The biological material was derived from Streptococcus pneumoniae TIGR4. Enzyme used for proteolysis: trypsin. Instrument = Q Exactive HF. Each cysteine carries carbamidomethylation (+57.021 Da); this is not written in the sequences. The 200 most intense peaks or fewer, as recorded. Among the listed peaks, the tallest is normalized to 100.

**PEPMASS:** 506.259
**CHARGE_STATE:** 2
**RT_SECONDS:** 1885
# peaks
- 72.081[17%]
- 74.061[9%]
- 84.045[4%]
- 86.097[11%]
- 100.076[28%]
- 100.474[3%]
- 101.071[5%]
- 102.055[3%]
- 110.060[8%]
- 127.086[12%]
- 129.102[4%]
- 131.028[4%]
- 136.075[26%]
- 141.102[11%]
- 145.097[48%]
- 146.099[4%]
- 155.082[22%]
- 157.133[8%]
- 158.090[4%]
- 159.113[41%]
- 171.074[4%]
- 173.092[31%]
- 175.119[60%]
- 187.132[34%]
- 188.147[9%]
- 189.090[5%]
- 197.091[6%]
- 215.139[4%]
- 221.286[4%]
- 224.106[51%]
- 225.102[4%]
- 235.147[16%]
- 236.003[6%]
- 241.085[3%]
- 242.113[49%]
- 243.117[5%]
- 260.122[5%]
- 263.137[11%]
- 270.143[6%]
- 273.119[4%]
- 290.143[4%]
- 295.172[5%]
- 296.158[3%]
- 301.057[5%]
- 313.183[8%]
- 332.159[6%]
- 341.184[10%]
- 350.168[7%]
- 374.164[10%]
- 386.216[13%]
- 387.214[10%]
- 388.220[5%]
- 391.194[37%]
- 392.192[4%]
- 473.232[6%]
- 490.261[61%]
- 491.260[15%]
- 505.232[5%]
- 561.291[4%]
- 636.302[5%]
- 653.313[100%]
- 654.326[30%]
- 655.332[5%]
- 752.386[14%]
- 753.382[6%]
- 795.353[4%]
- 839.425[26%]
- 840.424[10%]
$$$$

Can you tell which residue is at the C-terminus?
R, arginine.

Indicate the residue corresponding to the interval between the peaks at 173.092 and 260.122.
Difference 87.030, in line with serine (S) (residue mass 87.032).

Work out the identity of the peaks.
175.119 y1 +R | 290.143 y2 +D | 391.194 y3 +T | 490.261 y4 +V | 653.313 y5 +Y | 752.386 y6 +V | 839.425 y7 +S | 173.092 b2 +AT | 260.122 b3 +S | 158.090 y1-NH3 | 273.119 y2-NH3 | 374.164 y3-NH3 | 473.232 y4-NH3 | 636.302 y5-NH3 | 155.082 b2-H2O | 242.113 b3-H2O | 341.184 b4-H2O | 145.097 a2 | 263.137 int VY | 332.159 int SVY-H2O | 350.168 int SVY | 72.081 imm(V) | 74.061 imm(T) | 136.075 imm(Y) | 146.099 a2 isotope | 243.117 b3-H2O isotope | 491.260 y4 isotope | 840.424 y7 isotope

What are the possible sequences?
ATSVYVTDR
Conf.: 99%

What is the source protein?
Ribonuclease R (rnr, A0A0H2UPW1), residues 310 to 318.

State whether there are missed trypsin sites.
No.